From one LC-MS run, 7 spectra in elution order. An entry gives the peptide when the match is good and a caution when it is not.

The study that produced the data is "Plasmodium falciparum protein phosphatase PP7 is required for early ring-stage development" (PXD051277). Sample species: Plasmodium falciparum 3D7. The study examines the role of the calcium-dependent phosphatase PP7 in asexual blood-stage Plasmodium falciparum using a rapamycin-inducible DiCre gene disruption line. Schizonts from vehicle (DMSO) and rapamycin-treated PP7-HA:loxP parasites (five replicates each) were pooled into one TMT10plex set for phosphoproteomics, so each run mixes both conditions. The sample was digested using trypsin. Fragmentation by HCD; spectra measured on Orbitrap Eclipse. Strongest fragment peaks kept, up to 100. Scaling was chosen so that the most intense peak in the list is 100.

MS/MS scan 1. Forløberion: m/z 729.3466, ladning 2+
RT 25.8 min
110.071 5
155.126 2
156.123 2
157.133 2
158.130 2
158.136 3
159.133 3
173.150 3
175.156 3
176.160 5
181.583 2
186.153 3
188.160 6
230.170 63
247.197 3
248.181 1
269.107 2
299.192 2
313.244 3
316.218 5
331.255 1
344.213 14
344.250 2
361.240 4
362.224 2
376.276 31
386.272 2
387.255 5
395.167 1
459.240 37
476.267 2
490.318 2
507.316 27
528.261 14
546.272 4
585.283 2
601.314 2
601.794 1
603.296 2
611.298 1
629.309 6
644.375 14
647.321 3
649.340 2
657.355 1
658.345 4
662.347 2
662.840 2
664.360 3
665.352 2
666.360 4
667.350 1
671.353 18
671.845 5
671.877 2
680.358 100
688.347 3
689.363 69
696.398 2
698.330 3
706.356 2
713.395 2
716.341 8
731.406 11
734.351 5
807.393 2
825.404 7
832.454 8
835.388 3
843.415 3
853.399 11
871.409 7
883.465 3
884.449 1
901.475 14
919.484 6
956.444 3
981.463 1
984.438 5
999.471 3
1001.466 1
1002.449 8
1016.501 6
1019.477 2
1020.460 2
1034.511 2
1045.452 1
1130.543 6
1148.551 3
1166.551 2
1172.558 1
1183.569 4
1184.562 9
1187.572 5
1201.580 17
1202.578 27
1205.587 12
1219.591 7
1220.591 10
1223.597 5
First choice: (tmt)-NDS(ph)TSHMK(tmt) (likely, 75%); (tmt)-NDST(ph)SHMK(tmt) (unlikely, 15%); (tmt)-NDSTS(ph)HMK(tmt) (unlikely, 10%)
The peaks do not settle the modification site.
Source protein: Ubiquitin carboxyl-terminal hydrolase 1, putative (PF3D7_0104300, Q8I296); Precursor neutral mass: 1456.679 Da
Ions assigned (best match): 376.276 y1 | 507.316 y2 | 644.375 y3 | 731.406 y4 | 832.454 y5 | 344.213 b1 | 459.240 b2 | 713.395 y4-H2O | 901.475 y6-H3PO4 | 1016.501 y7-H3PO4 | 528.261 b3-H3PO4 | 629.309 b4-H3PO4 | 716.341 b5-H3PO4 | 853.399 b6-H3PO4 | 984.438 b7-H3PO4 | 316.218 a1 | 680.358 precursor-H3PO4^2 | 269.107 HM internal | 110.071 Imm-H | 230.170 intact tag

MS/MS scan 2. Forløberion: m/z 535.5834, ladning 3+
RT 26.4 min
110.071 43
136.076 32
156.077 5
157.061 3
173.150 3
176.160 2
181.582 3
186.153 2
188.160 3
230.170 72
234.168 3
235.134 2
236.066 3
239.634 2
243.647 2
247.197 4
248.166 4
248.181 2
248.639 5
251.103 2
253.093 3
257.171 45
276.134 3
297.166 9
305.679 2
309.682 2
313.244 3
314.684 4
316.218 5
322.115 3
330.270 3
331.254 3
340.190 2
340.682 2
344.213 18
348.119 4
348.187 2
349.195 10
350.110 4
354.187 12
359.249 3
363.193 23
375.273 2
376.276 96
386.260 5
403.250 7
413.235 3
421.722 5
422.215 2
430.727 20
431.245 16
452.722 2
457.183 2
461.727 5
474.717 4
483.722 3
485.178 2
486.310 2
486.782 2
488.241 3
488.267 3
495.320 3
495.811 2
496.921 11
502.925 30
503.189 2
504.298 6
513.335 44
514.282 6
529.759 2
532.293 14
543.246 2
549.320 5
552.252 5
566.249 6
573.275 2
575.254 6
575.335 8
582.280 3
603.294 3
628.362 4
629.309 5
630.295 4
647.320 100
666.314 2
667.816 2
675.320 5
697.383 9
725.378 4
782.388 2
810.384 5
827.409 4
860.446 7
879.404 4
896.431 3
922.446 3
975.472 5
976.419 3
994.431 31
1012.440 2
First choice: (tmt)-NSTDYS(ph)DHK(tmt) (confident, 99%)
Source protein: Major facilitator superfamily-related transporter, putative (PF3D7_0614300, C6KSY4); Precursor neutral mass: 1603.728 Da
Ions assigned: 376.276 y1 | 513.335 y2 | 257.171 y2^2 | 628.362 y3 | 314.684 y3^2 | 344.213 b1 | 431.245 b2 | 532.293 b3 | 647.320 b4 | 810.384 b5 | 359.249 y1-NH3 | 495.320 y2-H2O | 305.679 y3-H2O^2 | 697.383 y4-H3PO4 | 349.195 y4-H3PO4^2 | 860.446 y5-H3PO4 | 430.727 y5-H3PO4^2 | 975.472 y6-H3PO4 | 488.241 y6-H3PO4^2 | 582.280 y8-H3PO4^2 | 413.235 b2-H2O | 514.282 b3-H2O | 629.309 b4-H2O | 630.295 b4-NH3 | 879.404 b6-H3PO4 | 994.431 b7-H3PO4 | 566.249 b8-H3PO4^2 | 316.218 a1 | 403.250 a2 | 504.298 a3 | 782.388 a5 | 502.925 precursor-H3PO4^3 | 253.093 DH internal | 110.071 Imm-H | 136.076 Imm-Y | 230.170 intact tag

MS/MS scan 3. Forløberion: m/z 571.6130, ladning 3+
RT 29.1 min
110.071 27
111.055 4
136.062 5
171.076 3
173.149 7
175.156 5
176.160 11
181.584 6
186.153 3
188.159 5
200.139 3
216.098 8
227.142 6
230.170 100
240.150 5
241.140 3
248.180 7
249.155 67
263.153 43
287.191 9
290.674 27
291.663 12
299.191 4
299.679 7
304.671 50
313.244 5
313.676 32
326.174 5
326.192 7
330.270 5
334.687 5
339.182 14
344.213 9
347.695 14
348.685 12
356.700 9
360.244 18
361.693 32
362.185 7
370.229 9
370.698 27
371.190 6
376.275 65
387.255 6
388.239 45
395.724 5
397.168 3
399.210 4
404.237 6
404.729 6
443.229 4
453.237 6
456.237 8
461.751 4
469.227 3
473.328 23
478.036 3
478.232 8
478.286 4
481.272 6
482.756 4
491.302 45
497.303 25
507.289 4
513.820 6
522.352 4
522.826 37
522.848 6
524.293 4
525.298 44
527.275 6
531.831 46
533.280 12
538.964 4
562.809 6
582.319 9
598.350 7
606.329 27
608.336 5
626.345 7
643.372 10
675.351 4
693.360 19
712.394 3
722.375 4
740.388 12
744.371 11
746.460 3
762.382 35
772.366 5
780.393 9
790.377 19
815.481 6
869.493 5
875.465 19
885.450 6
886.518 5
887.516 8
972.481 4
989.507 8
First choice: (tmt)-GTHTNIS(ph)SDDK(tmt) (confident, 98%)
Source protein: Uncharacterized protein PF13_0277 (PF13_0277, Q8IDG7); Precursor neutral mass: 1711.817 Da
Ions assigned: 376.275 y1 | 491.302 y2 | 606.329 y3 | 693.360 y4 | 287.191 b1 | 388.239 b2 | 525.298 b3 | 263.153 b3^2 | 626.345 b4 | 313.676 b4^2 | 740.388 b5 | 370.698 b5^2 | 675.351 y4-H2O | 762.382 y5-H3PO4 | 875.465 y6-H3PO4 | 989.507 y7-H3PO4 | 370.229 b2-H2O | 507.289 b3-H2O | 608.336 b4-H2O | 304.671 b4-H2O^2 | 722.375 b5-H2O | 361.693 b5-H2O^2 | 362.185 b5-NH3^2 | 461.751 b7-H3PO4^2 | 360.244 a2 | 497.303 a3 | 598.350 a4 | 712.394 a5 | 216.098 TN internal | 110.071 Imm-H | 230.170 intact tag

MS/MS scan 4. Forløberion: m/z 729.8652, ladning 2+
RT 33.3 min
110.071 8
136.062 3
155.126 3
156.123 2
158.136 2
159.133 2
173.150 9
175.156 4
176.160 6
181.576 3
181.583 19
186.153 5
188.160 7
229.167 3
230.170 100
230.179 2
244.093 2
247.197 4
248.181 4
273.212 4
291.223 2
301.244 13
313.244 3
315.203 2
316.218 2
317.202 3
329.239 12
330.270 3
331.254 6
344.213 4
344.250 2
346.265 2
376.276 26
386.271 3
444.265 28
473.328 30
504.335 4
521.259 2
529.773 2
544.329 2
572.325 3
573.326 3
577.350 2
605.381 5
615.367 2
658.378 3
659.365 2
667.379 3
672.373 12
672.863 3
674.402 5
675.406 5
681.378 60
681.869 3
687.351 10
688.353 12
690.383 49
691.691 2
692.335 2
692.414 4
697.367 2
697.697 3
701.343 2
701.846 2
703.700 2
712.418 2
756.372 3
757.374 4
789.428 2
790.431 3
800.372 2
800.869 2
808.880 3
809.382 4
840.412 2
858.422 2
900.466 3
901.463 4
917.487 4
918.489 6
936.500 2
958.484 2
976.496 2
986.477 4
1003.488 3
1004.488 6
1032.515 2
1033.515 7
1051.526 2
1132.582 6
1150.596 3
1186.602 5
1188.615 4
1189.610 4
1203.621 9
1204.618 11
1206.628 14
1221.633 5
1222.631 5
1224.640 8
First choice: (tmt)-VDQDS(ph)TQK(tmt) (confident, 98%)
Source protein: Transcription elongation factor SPT6, putative (PF3D7_1406200, Q8IM32); Precursor neutral mass: 1457.716 Da
Ions assigned: 376.276 y1 | 504.335 y2 | 605.381 y3 | 329.239 b1 | 444.265 b2 | 572.325 b3 | 687.351 b4 | 674.402 y4-H3PO4 | 789.428 y5-H3PO4 | 917.487 y6-H3PO4 | 1032.515 y7-H3PO4 | 756.372 b5-H3PO4 | 301.244 a1 | 544.329 a3 | 230.170 intact tag

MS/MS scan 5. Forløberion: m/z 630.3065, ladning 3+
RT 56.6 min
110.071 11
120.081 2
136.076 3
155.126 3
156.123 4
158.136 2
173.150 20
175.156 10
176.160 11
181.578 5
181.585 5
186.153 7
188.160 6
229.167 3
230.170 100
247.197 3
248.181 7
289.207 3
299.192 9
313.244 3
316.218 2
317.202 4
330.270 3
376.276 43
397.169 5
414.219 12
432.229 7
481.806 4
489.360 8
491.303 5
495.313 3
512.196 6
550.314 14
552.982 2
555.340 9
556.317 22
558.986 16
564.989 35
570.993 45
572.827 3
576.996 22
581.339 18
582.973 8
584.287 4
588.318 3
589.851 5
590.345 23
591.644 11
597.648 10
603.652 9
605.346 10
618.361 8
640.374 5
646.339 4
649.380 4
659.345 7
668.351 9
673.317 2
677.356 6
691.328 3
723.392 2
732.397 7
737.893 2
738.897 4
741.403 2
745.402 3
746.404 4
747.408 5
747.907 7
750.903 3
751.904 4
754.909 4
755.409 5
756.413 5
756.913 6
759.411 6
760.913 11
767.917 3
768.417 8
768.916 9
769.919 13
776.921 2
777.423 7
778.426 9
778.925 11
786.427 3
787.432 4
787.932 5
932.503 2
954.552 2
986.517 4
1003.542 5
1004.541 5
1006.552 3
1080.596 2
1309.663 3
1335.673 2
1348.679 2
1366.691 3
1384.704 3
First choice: (tmt)-S(ph)DTS(ph)FK(tmt)NDK(tmt) (likely, 70%); (tmt)-SDT(ph)S(ph)FK(tmt)NDK(tmt) (unlikely, 15%)
The peaks do not settle the modification site.
Source protein: Nuclear polyadenylated RNA-binding protein NAB2, putative (PF3D7_0623100, C6KT67); Precursor neutral mass: 1887.898 Da
Ions assigned (best match): 376.276 y1 | 491.303 y2 | 605.346 y3 | 481.806 y4^2 | 555.340 y5^2 | 397.169 b1 | 512.196 b2 | 588.318 y3-NH3 | 589.851 y6-H3PO4^2 | 640.374 y7-H3PO4^2 | 414.219 b2-H3PO4 | 597.648 precursor-H3PO4^3 | 120.081 Imm-F | 230.170 intact tag

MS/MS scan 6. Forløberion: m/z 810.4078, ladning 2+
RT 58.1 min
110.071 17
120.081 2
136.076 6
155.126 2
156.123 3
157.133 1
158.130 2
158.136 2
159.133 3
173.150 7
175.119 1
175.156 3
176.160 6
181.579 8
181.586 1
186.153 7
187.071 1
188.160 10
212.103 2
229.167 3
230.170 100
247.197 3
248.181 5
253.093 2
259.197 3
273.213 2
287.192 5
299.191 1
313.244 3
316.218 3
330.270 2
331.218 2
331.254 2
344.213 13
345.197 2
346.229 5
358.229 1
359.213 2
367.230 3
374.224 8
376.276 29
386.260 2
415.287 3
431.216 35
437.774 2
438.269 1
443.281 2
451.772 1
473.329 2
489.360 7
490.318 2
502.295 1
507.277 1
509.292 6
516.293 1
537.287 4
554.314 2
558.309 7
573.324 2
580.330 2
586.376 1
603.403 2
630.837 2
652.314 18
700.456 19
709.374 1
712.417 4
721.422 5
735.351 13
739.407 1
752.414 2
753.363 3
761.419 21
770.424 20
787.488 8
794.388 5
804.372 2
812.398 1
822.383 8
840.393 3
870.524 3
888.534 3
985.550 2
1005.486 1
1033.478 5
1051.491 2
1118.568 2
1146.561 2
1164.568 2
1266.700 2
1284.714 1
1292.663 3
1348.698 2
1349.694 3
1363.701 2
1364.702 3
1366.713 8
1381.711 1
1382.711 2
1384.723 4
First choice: (tmt)-GSYDT(ph)SPNLK(tmt) (possible, 60%); (tmt)-GSYDTS(ph)PNLK(tmt) (unlikely, 35%)
The peaks do not settle the modification site.
Source protein: Uncharacterized protein (PF3D7_1442400, Q8IL47); Precursor neutral mass: 1618.801 Da
Ions assigned (best match): 376.276 y1 | 489.360 y2 | 603.403 y3 | 700.456 y4 | 787.488 y5 | 287.192 b1 | 374.224 b2 | 537.287 b3 | 652.314 b4 | 586.376 y3-NH3 | 870.524 y6-H3PO4 | 985.550 y7-H3PO4 | 735.351 b5-H3PO4 | 822.383 b6-H3PO4 | 1033.478 b8-H3PO4 | 1146.561 b9-H3PO4 | 259.197 a1 | 346.229 a2 | 509.292 a3 | 761.419 precursor-H3PO4^2 | 136.076 Imm-Y | 230.170 intact tag

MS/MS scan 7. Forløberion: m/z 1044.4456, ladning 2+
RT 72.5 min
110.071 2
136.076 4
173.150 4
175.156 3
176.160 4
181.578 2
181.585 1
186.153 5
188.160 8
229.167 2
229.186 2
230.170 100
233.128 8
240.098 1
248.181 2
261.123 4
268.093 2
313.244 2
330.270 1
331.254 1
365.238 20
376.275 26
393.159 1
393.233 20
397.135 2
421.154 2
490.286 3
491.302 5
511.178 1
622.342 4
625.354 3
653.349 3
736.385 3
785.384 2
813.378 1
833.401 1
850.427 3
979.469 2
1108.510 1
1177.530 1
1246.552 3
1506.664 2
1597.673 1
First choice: (tmt)-YPYC(cam)S(ph)EENNMDK(tmt) (confident, 99%)
Source protein: Uncharacterized protein (PF3D7_1142300, Q8IHU2); Precursor neutral mass: 2086.877 Da
Ions assigned: 376.275 y1 | 491.302 y2 | 622.342 y3 | 736.385 y4 | 850.427 y5 | 979.469 y6 | 1108.510 y7 | 393.233 b1 | 490.286 b2 | 653.349 b3 | 813.378 b4 | 833.401 y5-NH3 | 1177.530 y8-H3PO4 | 1597.673 y11-H3PO4 | 365.238 a1 | 625.354 a3 | 785.384 a4 | 421.154 PYC(cam) internal | 136.076 Imm-Y | 230.170 intact tag